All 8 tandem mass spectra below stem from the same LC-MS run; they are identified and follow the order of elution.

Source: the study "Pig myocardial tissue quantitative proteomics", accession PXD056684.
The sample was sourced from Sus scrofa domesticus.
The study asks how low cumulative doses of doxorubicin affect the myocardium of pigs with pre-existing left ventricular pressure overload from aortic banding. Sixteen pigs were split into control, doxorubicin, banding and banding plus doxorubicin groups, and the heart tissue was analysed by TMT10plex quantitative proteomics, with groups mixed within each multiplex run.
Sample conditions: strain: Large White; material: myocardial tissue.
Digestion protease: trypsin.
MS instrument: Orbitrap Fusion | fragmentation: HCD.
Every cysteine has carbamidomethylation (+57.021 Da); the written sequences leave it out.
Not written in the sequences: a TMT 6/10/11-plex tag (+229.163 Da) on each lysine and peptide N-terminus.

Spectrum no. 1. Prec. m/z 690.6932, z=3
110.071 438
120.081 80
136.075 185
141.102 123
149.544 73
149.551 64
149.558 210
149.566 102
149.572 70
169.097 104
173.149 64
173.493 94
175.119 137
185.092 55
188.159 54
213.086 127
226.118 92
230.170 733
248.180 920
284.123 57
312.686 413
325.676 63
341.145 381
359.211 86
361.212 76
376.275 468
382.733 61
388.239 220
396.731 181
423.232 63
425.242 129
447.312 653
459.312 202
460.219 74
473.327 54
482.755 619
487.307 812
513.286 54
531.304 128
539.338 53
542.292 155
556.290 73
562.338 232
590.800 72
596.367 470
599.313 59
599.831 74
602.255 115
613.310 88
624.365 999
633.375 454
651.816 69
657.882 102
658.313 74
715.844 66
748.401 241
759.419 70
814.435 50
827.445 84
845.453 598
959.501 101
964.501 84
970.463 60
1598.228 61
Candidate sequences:
- GTVHPAGDFNPDADAK, probability 99%
Modifications: only the fixed ones
Error: -0.3 ppm
Precursor neutral mass: 2069.058 Da
Assignments:
b(4): 624.365
b(3): 487.307
cleaved tag: 230.170
y(2): 447.312
b(8)^2: 482.755
y(6): 845.453
a(4): 596.367
y(1): 376.275
y(4): 633.375
imm(H): 110.071
b(4)^2: 312.686
int. PAGD: 341.145
y(5): 748.401
y(3): 562.338
b(2): 388.239
a(3): 459.312
b(6)^2: 396.731
b(7)^2: 425.242
int. PD: 213.086
int. PA-CO: 141.102
int. PAGDFN: 602.255
int. PA: 169.097
y(7): 959.501
int. PAG: 226.118
b(10)^2: 613.310
b(8): 964.501
y(6)-H2O: 827.445
imm(F): 120.081
b(5)^2: 361.212
b(9)^2: 556.290
y(6)^2: 423.232
int. PDA: 284.123
int. PD-CO: 185.092

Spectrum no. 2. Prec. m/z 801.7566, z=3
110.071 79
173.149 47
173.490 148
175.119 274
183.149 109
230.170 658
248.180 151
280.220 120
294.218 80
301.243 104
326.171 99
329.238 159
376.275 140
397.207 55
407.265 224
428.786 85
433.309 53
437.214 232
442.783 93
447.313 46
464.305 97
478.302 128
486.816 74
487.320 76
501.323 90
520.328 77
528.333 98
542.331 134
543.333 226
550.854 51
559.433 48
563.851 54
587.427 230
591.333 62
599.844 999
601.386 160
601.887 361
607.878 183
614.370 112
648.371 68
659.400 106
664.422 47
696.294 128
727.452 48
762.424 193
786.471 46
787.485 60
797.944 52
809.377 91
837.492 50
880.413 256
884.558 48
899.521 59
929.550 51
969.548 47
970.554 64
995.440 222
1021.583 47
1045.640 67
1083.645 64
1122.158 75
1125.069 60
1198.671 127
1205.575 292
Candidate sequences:
- KPEAAQDPIDALSGDFDR, probability 99%
Modifications: only the fixed ones
Error: -0.2 ppm
Precursor neutral mass: 2402.248 Da
Assignments:
b(7)^2: 599.844
cleaved tag: 230.170
y(11): 1205.575
y(1): 175.119
y(8): 880.413
y(3): 437.214
b(1): 587.427
b(3)^2: 407.265
y(9): 995.440
b(10)^2: 762.424
b(6)^2: 542.331
b(5)^2: 478.302
y(6): 696.294
b(7): 1198.671
int. DPI: 326.171
b(4)^2: 442.783
y(7): 809.377
b(1)^2: 294.218
b(8)^2: 648.371
b(6): 1083.645
b(7)-NH3^2: 591.333
int. PIDA: 397.207
b(11)^2: 797.944
b(4): 884.558
a(1): 559.433

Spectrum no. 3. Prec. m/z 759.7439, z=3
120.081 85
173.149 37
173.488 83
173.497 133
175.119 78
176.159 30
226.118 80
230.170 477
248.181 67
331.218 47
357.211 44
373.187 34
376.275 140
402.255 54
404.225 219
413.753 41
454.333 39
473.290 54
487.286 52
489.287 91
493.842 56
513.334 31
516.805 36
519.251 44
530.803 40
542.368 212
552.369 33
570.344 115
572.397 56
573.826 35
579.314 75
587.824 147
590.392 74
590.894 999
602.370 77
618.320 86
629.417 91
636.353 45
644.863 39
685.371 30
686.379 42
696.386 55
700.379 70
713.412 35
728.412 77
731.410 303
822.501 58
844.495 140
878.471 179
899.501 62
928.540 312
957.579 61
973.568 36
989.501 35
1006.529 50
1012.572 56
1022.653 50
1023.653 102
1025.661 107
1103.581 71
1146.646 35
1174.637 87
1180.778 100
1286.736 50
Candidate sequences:
- RPTELFSNPQFIVDGATR, probability 99%
Modifications: only the fixed ones
Error: -0.8 ppm
Precursor neutral mass: 2276.210 Da
Assignments:
cleaved tag: 230.170
y(7): 731.410
y(4): 404.225
y(8): 878.471
b(8)^2: 587.824
b(8): 1174.637
y(6): 618.320
imm(F): 120.081
y(1): 175.119
b(8)-NH3^2: 579.314
y(10): 1103.581
b(10)^2: 700.379
b(4)-NH3: 696.386
b(6)^2: 487.286
y(9): 1006.529
b(9)^2: 636.353
y(5): 519.251
b(4)^2: 357.211
b(5)^2: 413.753
b(7)^2: 530.803
b(6): 973.568
y(9)-NH3: 989.501
a(8): 1146.646
b(4): 713.412
int. PQF: 373.187
Likely co-fragmented peptide: TASIEIITLDKPDPPKGPVK, charge 4, m/z 759.72; its peaks: y(1) 376.275, b(2) 402.255, b(3) 489.287, y(3) 572.397, b(4) 602.370, y(4) 629.417, b(6) 844.495, b(7) 957.579, y(7) 1180.778, b(10) 1286.736

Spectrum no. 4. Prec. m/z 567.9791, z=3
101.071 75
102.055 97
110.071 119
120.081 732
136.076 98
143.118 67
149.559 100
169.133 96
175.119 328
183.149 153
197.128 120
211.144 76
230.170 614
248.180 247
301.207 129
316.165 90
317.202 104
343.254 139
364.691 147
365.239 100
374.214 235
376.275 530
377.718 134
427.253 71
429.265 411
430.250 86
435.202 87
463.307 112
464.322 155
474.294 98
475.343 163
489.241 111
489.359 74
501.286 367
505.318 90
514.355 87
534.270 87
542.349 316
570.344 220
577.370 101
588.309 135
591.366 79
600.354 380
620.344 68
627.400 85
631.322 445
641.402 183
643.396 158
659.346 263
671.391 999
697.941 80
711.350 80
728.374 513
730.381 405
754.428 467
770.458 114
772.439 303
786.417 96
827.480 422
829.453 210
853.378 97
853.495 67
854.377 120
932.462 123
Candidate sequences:
- AQLEVGFPPVMER, probability 99%
Modifications: only the fixed ones
Error: +1.9 ppm
Precursor neutral mass: 1700.915 Da
Assignments:
b(4): 671.391
imm(F): 120.081
cleaved tag: 230.170
y(6): 728.374
y(5): 631.322
b(6): 827.480
b(2): 429.265
y(1): 175.119
b(3): 542.349
a(4): 643.396
y(6)^2: 364.691
b(1): 301.207
y(8): 932.462
b(5): 770.458
imm(E): 102.055
y(5)^2: 316.165
y(3): 435.202
a(3): 514.355
y(4): 534.270
y(6)-NH3: 711.350
imm(Q): 101.071

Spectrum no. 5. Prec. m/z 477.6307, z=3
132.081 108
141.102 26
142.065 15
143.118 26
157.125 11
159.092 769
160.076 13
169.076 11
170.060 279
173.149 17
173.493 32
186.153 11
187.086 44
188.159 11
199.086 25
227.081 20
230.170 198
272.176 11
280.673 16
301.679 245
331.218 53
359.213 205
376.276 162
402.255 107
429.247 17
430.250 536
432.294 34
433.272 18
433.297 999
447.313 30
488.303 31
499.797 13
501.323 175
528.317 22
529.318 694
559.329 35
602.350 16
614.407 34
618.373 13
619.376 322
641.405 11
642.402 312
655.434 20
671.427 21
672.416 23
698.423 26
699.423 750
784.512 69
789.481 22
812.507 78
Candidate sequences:
- EAVLGLWGK, probability 99%
Modifications: only the fixed ones
Error: +0.3 ppm
Precursor neutral mass: 1429.870 Da
Assignments:
y(2): 433.297
imm(W): 159.092
b(5): 699.423
b(3): 529.318
b(2): 430.250
y(3): 619.376
b(4): 642.402
y(3)-NH3^2: 301.679
b(1): 359.213
cleaved tag: 230.170
y(7)^2: 501.323
y(1): 376.276
a(2): 402.255
b(6): 812.507
a(6): 784.512
a(1): 331.218
a(4): 614.407
y(5): 789.481
a(5): 671.427
y(3)-NH3: 602.350

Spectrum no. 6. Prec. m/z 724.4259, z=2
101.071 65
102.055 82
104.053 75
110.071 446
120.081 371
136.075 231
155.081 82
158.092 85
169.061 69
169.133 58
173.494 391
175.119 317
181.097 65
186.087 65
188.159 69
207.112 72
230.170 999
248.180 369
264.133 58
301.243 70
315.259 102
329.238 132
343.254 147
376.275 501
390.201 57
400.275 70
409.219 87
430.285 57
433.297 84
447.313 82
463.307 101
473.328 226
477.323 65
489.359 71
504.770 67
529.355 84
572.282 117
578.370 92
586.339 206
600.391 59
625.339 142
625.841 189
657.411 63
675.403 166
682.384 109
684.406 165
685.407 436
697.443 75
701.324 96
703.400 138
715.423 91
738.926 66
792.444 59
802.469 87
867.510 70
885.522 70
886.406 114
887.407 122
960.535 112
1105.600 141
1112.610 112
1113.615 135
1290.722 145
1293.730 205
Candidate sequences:
- LSCLVTGLVTR, probability 90%
Modifications: only the fixed ones
Error: -4.1 ppm
Precursor neutral mass: 1446.837 Da
Assignments:
cleaved tag: 230.170
y(1): 175.119
a(4): 675.403
b(1): 343.254
y(10): 1105.600
b(4): 703.400
b(7): 960.535
a(1): 315.259
precursor-H2O^2: 715.423
b(5): 802.469
y(1)-NH3: 158.092
b(2): 430.285
Likely co-fragmented peptide: VAEGVPTTQHLLPGLMEGQEYSFR, charge 4, m/z 722.88; its peaks: b(2) 400.275, y(3) 409.219, y(4) 572.282, b(4) 586.339, b(5) 685.407, y(5) 701.324, y(7) 886.406, b(9) 1112.610

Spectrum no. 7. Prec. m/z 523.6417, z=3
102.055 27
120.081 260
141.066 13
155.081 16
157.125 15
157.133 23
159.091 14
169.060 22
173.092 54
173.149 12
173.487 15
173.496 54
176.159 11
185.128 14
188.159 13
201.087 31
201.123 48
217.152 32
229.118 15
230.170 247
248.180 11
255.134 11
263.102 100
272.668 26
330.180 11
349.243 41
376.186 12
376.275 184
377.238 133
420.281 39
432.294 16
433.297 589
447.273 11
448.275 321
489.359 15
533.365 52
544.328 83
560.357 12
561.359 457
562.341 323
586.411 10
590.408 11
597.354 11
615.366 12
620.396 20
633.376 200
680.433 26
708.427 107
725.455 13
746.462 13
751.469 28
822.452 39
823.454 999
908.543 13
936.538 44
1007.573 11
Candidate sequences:
- FALFDLAEGK, probability 99%
Modifications: only the fixed ones
Error: +1.1 ppm
Precursor neutral mass: 1567.903 Da
Assignments:
b(5): 823.454
y(2): 433.297
b(3): 561.359
y(3): 562.341
b(2): 448.275
imm(F): 120.081
cleaved tag: 230.170
y(4): 633.376
y(1): 376.275
b(1): 377.238
b(4): 708.427
int. FD: 263.102
y(3)-H2O: 544.328
int. AE-CO: 173.092
a(3): 533.365
int. DL-CO: 201.123
b(6): 936.538
a(1): 349.243
a(2): 420.281
y(2)^2: 217.152
int. AE: 201.087
imm(E): 102.055
y(3)-H2O^2: 272.668
a(4): 680.433
int. AL-CO: 157.133
int. DL: 229.118
int. AL: 185.128
y(5): 746.462
a(6): 908.543
y(4)-H2O: 615.366
int. LFD: 376.186
b(7): 1007.573

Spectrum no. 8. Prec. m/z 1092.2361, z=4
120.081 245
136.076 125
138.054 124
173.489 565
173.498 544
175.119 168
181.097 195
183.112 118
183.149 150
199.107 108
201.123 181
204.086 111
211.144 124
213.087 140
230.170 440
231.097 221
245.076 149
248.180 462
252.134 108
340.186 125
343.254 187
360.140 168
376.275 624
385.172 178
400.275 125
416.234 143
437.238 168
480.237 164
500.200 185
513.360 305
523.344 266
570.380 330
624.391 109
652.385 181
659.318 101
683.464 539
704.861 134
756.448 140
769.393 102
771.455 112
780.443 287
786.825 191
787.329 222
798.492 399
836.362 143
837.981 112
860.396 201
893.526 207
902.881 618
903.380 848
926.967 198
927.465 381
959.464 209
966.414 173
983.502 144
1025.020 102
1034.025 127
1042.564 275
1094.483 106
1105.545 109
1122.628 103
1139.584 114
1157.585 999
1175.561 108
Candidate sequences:
- LGLGIDEDDPTADDSSAAVTEEMPPLEGDDDTSRMEEVD, probability 90%
Modifications: only the fixed ones
Error: +3.5 ppm
Precursor neutral mass: 4364.915 Da
Assignments:
b(9): 1157.585
y(16)^2 M+1: 903.380
y(16)^2: 902.881
b(5): 683.464
cleaved tag: 230.170
b(6): 798.492
b(4): 570.380
b(3): 513.360
b(8): 1042.564
b(1): 343.254
int. PTADD: 500.200
int. DPTA: 385.172
y(8): 966.414
int. TEE: 360.140
int. PPLE: 437.238
int. PLE: 340.186
b(2): 400.275
b(9)-H2O: 1139.584